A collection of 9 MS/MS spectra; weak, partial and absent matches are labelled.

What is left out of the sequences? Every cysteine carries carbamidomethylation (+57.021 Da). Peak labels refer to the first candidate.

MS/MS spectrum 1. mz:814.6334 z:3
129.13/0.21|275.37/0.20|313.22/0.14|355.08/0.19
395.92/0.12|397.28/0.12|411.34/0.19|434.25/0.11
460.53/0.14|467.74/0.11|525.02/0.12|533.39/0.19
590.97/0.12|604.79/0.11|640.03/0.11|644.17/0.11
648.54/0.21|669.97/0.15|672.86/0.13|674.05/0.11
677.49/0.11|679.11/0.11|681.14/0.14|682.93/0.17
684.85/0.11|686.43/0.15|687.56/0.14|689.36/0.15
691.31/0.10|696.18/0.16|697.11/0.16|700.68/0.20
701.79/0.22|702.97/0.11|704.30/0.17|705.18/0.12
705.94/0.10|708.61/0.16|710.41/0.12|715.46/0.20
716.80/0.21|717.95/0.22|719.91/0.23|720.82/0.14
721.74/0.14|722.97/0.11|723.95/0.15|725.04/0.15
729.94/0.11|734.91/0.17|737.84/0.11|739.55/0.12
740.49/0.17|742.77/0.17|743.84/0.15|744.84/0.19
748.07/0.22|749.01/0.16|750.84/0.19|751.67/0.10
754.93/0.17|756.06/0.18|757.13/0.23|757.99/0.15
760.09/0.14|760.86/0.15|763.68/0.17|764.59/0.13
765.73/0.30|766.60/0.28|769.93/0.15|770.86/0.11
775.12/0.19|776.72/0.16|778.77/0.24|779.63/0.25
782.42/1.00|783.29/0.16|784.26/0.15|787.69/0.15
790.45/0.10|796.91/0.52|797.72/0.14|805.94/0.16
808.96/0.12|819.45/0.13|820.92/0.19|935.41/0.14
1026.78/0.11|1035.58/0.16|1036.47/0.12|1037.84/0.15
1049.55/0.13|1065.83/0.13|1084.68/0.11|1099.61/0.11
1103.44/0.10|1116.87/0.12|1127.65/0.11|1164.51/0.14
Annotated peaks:
275.37,y2 +KK
704.30,y6
819.45,y7 +D
1049.55,y9 +DD
1164.51,y10 +D
754.93,b12++
1026.78,b17++
1084.68,b18++ +D
434.25,b4-H3PO4
411.34,b7-H3PO4++
533.39,b9-H3PO4++
590.97,b10-H3PO4++
820.92,b14-H3PO4++
1035.58,b18-H3PO4++
1099.61,b19-H3PO4++
129.13,a1 or y1-H2O
782.42,parent-H3PO4+++
Candidate sequences:
1. RS(ph)AHEEEEDDDDDDQGEDKK (confident, 99%)
Mass error: +0.3 ppm | Matched intensity: 21% | Cleavages seen: 7 of 19 | Residues the ladder does not order: R1-D10, Q15-E17

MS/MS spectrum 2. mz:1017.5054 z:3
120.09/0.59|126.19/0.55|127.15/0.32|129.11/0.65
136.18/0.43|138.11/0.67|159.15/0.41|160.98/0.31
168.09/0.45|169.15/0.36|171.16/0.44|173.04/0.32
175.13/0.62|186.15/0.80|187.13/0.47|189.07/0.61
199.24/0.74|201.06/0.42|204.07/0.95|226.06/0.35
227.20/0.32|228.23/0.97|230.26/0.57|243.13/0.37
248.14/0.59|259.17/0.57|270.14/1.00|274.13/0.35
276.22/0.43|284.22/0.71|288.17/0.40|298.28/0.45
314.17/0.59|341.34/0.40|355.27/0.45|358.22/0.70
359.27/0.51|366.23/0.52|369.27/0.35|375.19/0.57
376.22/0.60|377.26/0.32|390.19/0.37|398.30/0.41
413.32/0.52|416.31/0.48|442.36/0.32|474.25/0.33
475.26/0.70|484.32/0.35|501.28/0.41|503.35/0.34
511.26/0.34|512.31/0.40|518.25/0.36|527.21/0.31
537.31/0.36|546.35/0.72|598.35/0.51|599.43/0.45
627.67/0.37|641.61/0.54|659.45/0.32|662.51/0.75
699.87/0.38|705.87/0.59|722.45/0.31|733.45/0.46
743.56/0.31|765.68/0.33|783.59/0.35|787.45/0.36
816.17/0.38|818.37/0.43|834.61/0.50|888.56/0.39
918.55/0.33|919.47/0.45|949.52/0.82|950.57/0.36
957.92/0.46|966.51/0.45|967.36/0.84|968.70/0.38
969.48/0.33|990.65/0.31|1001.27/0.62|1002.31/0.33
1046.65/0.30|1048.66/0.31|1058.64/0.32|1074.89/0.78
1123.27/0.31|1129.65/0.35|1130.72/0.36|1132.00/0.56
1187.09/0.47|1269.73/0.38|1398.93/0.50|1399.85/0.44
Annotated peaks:
248.14,y2 +TK
376.22,y3 +Q
475.26,y4 +V
546.35,y5 +A
659.45,y6 +L
787.45,y7 +Q
888.56,y8 +T
1129.65,y10 +LQ
699.87,y13++ +PGD
966.51,y18++
189.07,b2 +TS
288.17,b3 +V
129.11,y1-H2O
160.98,a2
120.09,imm(F)
Candidate sequences:
1. TSVQFQNFS(ph)PTVVHPGDLQTQLAVQTK (confident, 98%)
Mass error: +1.1 ppm | Matched intensity: 16% | Cleavages seen: 12 of 26 | Residues the ladder does not order: T1-S2, Q4-S9, P10-H14, P15-D17, L18-Q19, T26-K27

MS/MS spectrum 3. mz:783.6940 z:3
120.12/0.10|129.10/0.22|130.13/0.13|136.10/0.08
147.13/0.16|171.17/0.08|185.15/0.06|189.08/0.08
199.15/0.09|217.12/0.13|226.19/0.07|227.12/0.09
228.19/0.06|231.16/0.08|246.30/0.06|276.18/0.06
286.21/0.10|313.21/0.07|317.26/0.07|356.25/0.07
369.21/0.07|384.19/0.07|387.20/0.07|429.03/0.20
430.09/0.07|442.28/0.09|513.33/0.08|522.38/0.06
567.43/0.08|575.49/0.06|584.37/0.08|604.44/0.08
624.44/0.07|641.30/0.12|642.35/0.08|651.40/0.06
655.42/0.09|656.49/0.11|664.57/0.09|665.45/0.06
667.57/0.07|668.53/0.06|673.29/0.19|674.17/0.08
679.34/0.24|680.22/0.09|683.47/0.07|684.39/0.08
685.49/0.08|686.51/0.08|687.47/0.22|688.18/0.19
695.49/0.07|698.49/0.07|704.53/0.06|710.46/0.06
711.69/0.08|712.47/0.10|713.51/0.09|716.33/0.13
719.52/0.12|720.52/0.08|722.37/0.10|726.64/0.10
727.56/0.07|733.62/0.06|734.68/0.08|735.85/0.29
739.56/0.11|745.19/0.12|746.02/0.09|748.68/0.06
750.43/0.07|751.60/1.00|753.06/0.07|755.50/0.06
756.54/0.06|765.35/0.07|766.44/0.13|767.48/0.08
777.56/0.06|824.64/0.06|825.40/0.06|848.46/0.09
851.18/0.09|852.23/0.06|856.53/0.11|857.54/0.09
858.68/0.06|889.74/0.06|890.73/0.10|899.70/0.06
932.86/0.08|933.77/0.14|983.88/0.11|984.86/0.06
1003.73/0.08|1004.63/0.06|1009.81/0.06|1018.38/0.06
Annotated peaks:
147.13,y1 +K
246.30,y2 +V
317.26,y3 +A
604.44,y6 +TSV
719.52,y7 +D
856.53,y8 +H
429.03,y8++
687.47,y13++
889.74,y16++ +EFK
983.88,y18++ +TS
217.12,b2 +SE
384.19,b3 +S(ph)
848.46,b7
129.10,y1-H2O
199.15,b2-H2O
286.21,b3-H3PO4
387.20,b4-H3PO4
750.43,b7-H3PO4
698.49,b13-H3PO4++
824.64,b15-H3PO4++
1003.73,b19-H3PO4++
189.08,a2
673.29,a6
120.12,imm(F)
136.10,imm(Y)
Candidate sequences:
1. SES(ph)TSEFKPGYSLHDTSVAVK (leaning, 70%)
2. SEST(ph)SEFKPGYSLHDTSVAVK (doubtful, 15%)
3. SESTS(ph)EFKPGYSLHDTSVAVK (doubtful, 5%)
4. S(ph)ESTSEFKPGYSLHDTSVAVK (doubtful, 5%)
Same sequence; the site is what is uncertain.

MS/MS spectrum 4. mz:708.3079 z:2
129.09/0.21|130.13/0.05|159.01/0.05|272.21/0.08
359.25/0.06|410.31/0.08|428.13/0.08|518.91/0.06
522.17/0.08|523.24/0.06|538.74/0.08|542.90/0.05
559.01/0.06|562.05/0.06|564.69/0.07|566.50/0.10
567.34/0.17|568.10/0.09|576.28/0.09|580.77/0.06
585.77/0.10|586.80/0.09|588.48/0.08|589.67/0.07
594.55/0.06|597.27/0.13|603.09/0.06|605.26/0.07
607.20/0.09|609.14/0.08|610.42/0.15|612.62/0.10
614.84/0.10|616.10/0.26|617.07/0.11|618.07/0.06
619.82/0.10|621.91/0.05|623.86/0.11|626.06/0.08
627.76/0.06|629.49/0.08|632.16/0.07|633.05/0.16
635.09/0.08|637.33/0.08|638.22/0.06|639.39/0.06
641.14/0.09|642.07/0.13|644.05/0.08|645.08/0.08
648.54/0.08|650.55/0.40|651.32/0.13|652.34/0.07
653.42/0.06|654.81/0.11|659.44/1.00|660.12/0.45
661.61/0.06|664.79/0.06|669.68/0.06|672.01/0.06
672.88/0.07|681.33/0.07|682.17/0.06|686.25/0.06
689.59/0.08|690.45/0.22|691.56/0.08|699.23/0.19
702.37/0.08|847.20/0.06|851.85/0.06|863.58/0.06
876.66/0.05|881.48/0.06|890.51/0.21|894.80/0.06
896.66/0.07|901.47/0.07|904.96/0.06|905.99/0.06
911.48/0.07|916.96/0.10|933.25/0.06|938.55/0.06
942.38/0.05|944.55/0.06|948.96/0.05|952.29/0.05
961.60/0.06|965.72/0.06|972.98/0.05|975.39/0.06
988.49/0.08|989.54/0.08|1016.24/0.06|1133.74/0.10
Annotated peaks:
272.21,y2 +PR
359.25,y3 +S
901.47,y7
988.49,y8 +S
702.37,y6-H2O
890.51,y8-H3PO4
989.54,y9-H3PO4
538.74,y10-H3PO4++
1133.74,y11-H3PO4
567.34,y11-H3PO4++
410.31,b5-H2O
952.29,b9-H2O
616.10,y12-H3PO4++ or y11++
659.44,parent-H3PO4++
699.23,parent-H2O++
Candidate sequences:
1. SPGSVST(ph)HHSSPR (tentative, 60%)
2. SPGSVS(ph)THHSSPR (doubtful, 25%)
3. SPGSVSTHHS(ph)SPR (doubtful, 5%)
Same sequence; the site is what is uncertain.

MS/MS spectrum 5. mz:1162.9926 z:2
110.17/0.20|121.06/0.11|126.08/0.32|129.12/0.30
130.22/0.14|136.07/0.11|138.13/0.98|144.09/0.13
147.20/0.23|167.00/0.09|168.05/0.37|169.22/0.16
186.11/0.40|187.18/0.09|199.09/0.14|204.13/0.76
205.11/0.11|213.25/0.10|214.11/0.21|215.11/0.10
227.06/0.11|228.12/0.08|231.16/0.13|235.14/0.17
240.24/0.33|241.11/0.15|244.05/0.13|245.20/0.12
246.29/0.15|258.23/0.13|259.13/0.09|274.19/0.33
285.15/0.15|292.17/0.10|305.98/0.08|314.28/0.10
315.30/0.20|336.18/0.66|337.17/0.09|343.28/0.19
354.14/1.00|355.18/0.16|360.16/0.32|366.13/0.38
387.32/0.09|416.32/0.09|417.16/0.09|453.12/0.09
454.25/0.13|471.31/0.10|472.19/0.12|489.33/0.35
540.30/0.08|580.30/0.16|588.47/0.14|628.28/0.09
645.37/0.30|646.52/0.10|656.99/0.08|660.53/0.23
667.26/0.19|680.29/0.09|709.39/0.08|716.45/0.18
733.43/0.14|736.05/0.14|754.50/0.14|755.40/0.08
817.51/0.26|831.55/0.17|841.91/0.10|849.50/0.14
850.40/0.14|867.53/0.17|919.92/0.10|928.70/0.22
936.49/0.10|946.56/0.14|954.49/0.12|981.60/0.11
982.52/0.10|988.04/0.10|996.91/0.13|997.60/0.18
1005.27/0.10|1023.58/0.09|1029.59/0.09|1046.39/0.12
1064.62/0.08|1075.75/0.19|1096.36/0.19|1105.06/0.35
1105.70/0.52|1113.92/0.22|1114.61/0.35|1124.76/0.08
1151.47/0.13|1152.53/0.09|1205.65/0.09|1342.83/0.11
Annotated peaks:
147.20,y1 +K
246.29,y2 +V
360.16,y3 +N
489.33,y4 +E
588.47,y5 +V
645.37,y6 +G
716.45,y7 +A
817.51,y8 +T
946.56,y9 +E
354.14,b3 +SEH
580.30,b5 +PE
667.26,b6 +S
867.53,b8 +SL
954.49,b9 +S
129.12,y1-H2O
343.28,y3-NH3
471.31,y4-H2O
199.09,b2-H2O
336.18,b3-H2O
849.50,b8-H2O
936.49,b9-H2O
110.17,imm(H)
355.18,b3 M+1
646.52,y6 M+1
Candidate sequences:
1. SEHPESSLSS(ph)EEETAGVENVK (leaning, 80%)
2. SEHPESSLS(ph)SEEETAGVENVK (doubtful, 20%)
Same sequence; the site is what is uncertain.

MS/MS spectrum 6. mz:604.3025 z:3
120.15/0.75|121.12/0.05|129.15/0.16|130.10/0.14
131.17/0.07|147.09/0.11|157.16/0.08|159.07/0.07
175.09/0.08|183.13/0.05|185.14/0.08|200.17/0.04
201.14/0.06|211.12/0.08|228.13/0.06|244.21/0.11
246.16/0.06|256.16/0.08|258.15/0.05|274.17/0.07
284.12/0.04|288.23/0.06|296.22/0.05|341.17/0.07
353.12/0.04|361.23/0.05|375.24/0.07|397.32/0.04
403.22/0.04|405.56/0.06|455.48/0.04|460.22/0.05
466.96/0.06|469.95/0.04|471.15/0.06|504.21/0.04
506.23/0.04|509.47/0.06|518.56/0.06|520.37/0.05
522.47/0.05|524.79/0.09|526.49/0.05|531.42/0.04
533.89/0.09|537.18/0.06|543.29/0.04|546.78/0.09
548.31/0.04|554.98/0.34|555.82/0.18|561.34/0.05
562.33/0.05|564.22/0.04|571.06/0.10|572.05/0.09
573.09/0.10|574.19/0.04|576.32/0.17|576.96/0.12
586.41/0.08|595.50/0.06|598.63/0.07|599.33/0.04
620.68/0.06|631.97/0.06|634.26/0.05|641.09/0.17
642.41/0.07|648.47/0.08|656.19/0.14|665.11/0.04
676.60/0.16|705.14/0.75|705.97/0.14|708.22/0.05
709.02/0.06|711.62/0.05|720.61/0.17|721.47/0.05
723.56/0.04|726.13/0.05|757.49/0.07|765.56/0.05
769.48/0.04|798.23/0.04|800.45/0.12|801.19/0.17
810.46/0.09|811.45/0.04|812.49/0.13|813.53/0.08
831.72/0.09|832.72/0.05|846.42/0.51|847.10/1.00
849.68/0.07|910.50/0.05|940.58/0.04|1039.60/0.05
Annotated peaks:
175.09,y1 +R
288.23,y2 +L
561.34,y4 +WS
910.50,y7 +PT(ph)A
576.32,y9++ +LK
705.14,y12++ +AVS
274.17,b2 +IC
403.22,b3 +E
573.09,b5 +AV
157.16,y1-H2O
812.49,y7-H3PO4
940.58,y8-H3PO4
571.06,y10-H3PO4++
656.19,y12-H3PO4++
720.61,y13-H3PO4++
800.45,y14-H3PO4++
256.16,b2-H2O
246.16,a2
159.07,imm(W)
574.19,b5 M+1
Candidate sequences:
1. ICEAVSLKPT(ph)AWSLR (fairly confident, 90%)
2. ICEAVSLKPTAWS(ph)LR (doubtful, 10%)
Same sequence; the site is what is uncertain.
Mass error: +0.4 ppm | Matched intensity: 23% | Cleavages seen: 8 of 14 | Residues the ladder does not order: I1-C2, A4-V5, L7-K8, P9-A11, W12-S13

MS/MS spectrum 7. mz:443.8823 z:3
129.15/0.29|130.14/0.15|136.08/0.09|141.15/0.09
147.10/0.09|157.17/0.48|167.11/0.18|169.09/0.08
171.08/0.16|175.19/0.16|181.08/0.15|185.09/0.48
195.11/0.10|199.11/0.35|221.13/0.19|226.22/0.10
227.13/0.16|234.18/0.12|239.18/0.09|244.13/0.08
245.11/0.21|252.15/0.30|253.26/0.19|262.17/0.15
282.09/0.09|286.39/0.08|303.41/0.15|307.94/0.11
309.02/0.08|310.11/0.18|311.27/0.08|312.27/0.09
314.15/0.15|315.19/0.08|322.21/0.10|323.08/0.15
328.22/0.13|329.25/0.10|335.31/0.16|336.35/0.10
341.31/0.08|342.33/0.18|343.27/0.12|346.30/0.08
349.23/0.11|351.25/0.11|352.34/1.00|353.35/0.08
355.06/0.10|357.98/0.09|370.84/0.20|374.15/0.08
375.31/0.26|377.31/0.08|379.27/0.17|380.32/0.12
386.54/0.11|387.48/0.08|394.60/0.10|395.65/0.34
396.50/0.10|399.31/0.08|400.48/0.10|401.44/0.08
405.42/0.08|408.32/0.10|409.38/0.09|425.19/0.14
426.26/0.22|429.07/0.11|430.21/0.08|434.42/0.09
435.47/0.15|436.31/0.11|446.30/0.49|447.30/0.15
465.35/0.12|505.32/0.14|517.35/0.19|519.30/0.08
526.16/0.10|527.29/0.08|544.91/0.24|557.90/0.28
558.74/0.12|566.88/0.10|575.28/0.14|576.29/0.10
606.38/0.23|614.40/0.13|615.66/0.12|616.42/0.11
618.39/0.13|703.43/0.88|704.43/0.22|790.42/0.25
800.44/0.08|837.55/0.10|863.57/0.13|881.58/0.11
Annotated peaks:
175.19,y1 +R
262.17,y2 +S
375.31,y3 +L
446.30,y4 +A
517.35,y5 +A
614.40,y6 +P
307.94,y6++
157.17,b2 +VG
351.25,b4 +GH
129.15,a2
447.30,y4 M+1
Candidate sequences:
1. VGGHPTS(ph)PAALSR (tentative, 60%)
2. VGGHPT(ph)SPAALSR (doubtful, 35%)
Same sequence; the site is what is uncertain.

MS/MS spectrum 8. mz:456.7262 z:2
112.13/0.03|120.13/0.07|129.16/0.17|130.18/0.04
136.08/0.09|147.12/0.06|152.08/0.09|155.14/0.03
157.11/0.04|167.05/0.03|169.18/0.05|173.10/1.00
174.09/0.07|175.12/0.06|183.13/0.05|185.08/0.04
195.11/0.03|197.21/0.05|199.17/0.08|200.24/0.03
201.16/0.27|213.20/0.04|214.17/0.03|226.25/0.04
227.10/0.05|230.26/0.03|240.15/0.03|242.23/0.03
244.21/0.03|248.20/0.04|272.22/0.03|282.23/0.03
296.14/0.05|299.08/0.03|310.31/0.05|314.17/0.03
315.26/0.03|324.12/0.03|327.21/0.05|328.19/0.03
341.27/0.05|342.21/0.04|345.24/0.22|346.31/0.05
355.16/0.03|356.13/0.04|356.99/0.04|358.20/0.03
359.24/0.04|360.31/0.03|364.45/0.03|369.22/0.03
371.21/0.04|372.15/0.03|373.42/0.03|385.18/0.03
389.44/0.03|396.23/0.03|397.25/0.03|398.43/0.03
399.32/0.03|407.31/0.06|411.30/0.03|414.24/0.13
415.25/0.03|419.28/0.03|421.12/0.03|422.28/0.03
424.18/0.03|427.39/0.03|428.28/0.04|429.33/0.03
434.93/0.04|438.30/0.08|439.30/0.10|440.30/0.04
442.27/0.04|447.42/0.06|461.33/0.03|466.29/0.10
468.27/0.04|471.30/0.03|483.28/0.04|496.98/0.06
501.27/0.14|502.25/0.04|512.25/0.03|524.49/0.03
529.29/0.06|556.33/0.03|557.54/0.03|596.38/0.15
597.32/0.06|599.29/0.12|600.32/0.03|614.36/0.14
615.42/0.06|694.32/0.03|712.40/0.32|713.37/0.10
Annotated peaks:
147.12,y1 +K
248.20,y2 +T
345.24,y3 +P
512.25,y4 +S(ph)
599.29,y5 +S
712.40,y6 +L
201.16,b2 +SL
314.17,b3 +L
129.16,y1-H2O
414.24,y4-H3PO4
501.27,y5-H3PO4
614.36,y6-H3PO4
694.32,y6-H2O
183.13,b2-H2O
173.10,a2
415.25,y4-H3PO4 M+1
502.25,y5-H3PO4 M+1
600.32,y5 M+1
615.42,y6-H3PO4 M+1
713.37,y6 M+1
Candidate sequences:
1. SLLSS(ph)PTK (fairly confident, 95%)
Mass error: +1.5 ppm | Matched intensity: 47% | Cleavages seen: 6 of 7 | Residues the ladder does not order: S1-L2

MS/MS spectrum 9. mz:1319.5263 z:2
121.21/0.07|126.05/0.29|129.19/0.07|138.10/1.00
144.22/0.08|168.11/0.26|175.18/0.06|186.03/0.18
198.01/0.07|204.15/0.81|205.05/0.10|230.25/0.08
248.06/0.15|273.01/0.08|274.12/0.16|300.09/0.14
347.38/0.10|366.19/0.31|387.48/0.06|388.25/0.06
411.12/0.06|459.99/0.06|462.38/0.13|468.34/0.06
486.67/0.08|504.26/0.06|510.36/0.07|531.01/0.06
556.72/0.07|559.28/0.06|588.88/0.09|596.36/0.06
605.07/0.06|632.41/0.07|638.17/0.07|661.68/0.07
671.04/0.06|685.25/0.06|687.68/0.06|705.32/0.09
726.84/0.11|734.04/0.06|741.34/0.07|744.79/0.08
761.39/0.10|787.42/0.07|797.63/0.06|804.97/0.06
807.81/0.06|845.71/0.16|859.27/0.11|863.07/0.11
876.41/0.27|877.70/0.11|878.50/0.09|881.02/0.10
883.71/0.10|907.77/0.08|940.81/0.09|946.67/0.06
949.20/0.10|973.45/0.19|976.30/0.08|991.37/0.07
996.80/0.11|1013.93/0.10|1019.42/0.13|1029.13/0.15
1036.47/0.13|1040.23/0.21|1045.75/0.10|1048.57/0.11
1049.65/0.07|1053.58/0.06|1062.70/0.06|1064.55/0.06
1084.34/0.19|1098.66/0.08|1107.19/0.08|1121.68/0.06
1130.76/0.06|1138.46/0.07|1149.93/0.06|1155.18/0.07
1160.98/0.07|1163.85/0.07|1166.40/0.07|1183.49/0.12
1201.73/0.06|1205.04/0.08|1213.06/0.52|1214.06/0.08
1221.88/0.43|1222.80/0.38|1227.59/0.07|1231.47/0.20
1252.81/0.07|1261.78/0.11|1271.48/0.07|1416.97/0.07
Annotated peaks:
248.06,y2 +TK
347.38,y3 +V
462.38,y4 +D
705.32,y6 +NE
734.04,y12++
1160.98,y19++
504.26,b5
632.41,b6 +K
761.39,b7 +E
876.41,b8 +D
129.19,y1-H2O
230.25,y2-H2O
973.45,y9-H3PO4
1053.58,y9-H2O
1183.49,y10-NH3
1231.47,y11-H3PO4
300.09,b3-H2O
859.27,b8-NH3
671.04,b12-H3PO4++
1040.23,b9-NH3 or b18-H3PO4++
Candidate sequences:
1. ETSVSKEDT(ph)DHEEKAS(ph)NEDVTK (confident, 99%)
Mass error: +0.5 ppm | Matched intensity: 19% | Cleavages seen: 10 of 21 | Residues the ladder does not order: E1-S3, V4-S5, T9-D10, H11-S16, N17-E18, T21-K22

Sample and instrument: Organism of origin: Homo sapiens. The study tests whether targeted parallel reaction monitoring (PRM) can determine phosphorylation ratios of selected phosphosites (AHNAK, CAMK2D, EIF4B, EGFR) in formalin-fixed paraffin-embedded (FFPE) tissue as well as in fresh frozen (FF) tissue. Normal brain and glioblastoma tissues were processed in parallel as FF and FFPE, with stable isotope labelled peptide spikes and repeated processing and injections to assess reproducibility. Instrument: Orbitrap Fusion Lumos. Fragments were measured at unit resolution, so match them within 0.5 m/z.